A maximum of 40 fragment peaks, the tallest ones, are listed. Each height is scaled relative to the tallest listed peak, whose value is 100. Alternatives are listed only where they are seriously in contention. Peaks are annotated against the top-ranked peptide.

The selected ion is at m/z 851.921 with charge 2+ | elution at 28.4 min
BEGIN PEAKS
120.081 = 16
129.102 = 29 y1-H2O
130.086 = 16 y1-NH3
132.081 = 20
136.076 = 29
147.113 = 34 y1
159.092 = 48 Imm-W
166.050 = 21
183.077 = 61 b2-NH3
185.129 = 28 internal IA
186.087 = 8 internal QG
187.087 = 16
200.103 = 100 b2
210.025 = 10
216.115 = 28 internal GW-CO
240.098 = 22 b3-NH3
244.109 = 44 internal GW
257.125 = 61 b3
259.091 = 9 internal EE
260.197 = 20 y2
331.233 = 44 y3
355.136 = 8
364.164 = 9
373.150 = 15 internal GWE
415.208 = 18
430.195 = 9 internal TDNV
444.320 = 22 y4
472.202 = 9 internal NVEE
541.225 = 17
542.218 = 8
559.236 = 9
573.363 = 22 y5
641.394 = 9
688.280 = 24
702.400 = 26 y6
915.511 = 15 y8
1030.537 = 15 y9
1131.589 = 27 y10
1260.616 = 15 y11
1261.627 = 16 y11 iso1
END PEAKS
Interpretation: AQGWETDNVEEIALK (0.99)
PTMs: none
Elemental formula: C74H115N19O27
Calculated monoisotopic mass: 1701.8210 Da
Matched intensity: 78%
Bonds covered: 12 of 14
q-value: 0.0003
Stretches of unproven order: A1-Q2, N8-V9

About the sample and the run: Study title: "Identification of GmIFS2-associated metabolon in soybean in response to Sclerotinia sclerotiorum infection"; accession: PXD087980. Species: Glycine max. Conditions of this sample: strain: Williams 82; material: stem; genotype: GmIFS2-YFP transgenic; treatment: Sclerotinia sclerotiorum infection; extract: anti-GFP co-immunoprecipitation. Proteolysis was carried out with trypsin. MS/MS acquired on Q Exactive.